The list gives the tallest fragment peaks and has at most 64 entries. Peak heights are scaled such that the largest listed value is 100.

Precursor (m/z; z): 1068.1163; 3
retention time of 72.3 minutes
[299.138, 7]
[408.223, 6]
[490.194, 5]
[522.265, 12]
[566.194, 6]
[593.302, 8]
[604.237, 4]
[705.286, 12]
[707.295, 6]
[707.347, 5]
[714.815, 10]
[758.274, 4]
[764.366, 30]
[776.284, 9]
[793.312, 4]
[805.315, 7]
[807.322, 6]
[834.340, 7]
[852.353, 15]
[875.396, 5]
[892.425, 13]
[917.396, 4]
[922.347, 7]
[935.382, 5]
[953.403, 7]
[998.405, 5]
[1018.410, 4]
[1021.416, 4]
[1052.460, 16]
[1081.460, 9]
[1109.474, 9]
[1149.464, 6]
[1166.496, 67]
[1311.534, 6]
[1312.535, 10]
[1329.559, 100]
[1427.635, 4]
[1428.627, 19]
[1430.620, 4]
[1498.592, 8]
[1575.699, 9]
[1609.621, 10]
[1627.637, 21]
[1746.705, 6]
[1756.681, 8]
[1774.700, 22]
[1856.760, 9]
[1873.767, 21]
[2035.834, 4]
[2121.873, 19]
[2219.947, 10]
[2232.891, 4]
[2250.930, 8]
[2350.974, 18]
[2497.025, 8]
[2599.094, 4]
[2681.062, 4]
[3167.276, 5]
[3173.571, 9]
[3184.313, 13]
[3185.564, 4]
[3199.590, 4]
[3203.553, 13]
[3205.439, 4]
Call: YYYNTFTQQC[+57.0215]EEFVYGGC[+57.0215]QGNANNFK [secure]
Explained intensity: 77%; From protein: Tissue factor pathway inhibitor 2 (LOC100305210, A0A8C7PBF7); Location: 44-69
Assigned peaks: 408.223 = y3, 522.265 = y4, 593.302 = y5, 707.347 = y6, 764.366 = y7, 892.425 = y8, 1052.460 = y9, 1109.474 = y10, 1166.496 = y11, 1329.559 = y12, 1428.627 = y13, 714.815 = y13++, 1575.699 = y14, 917.396 = y16++, 2121.873 = y18, 2350.974 = y20, 2599.094 = y22, 490.194 = b3, 604.237 = b4, 705.286 = b5, 852.353 = b6, 953.403 = b7, 1081.460 = b8, 1498.592 = b11, 1627.637 = b12, 1774.700 = b13, 1873.767 = b14, 2681.062 = b22, 875.396 = y8-NH3, 1149.464 = y11-NH3, 1312.535 = y12-NH3, 2232.891 = y19-NH3, 834.340 = b6-H2O, 935.382 = b7-H2O, 1609.621 = b12-H2O, 1756.681 = b13-H2O, 299.138 = a2, 1746.705 = a13, 566.194 = internal-C[+57.0215]EEF

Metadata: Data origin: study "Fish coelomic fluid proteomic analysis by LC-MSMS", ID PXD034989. Proteolysis was carried out with trypsin. Spectra from timsTOF Pro.